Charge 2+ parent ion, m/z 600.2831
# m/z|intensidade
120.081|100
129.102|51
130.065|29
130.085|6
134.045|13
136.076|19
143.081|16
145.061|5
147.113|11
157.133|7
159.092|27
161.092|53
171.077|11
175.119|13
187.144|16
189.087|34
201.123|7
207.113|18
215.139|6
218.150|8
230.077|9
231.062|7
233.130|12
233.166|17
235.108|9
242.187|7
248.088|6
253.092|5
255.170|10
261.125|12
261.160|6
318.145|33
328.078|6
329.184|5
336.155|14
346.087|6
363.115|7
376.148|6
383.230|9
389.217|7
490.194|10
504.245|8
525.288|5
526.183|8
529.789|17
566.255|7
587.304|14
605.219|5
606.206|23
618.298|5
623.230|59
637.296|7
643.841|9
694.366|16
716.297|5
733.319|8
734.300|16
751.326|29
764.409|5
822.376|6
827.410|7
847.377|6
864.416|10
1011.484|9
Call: TSFIKPYNDD [0.98]
PTMs: none
Chemical formula: C54H78N12O19
Precursor error: +0.9 ppm
Share of listed intensity explained: 62%
Cleavages seen: 7 of 9
From protein: Photosystem I reaction center subunit XI (psaL, A0A0R6M949)
Observed mass: 1198.552 Da
Labelled peaks: F immonium at 120.081, y5 at 623.230, a2 at 161.092, b2 at 189.087, b3-H2O at 318.145, y6 at 751.326, y5-NH3 at 606.206, Y immonium at 136.076, int. SF-CO at 207.113, int. FI-CO at 233.166, y6-NH3 at 734.300, b3 at 336.155, y1 at 134.045, int. PY at 261.125, int. PY-CO at 233.130, b2-H2O at 171.077, y7 at 864.416, int. PYND at 490.194, int. ND at 230.077, y8 at 1011.484, int. SF at 235.108, y4 at 526.183, y6-H2O at 733.319, y3 at 363.115, y2-H2O at 231.062, int. IK at 242.187, int. KPY at 389.217, y3-NH3 at 346.087, y7-NH3 at 847.377, int. FI at 261.160, y5-H2O at 605.219, b6-NH3^2+ at 329.184

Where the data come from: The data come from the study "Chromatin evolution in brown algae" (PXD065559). Conditions of this sample: organism: Undaria pinnatifida; medium: Provasoli enriched seawater; extract: acid-extracted histones, in-gel trypsin digest; method: Orbitrap Astral, data-dependent acquisition. Protein cleavage by trypsin. Fragment ions were generated by HCD.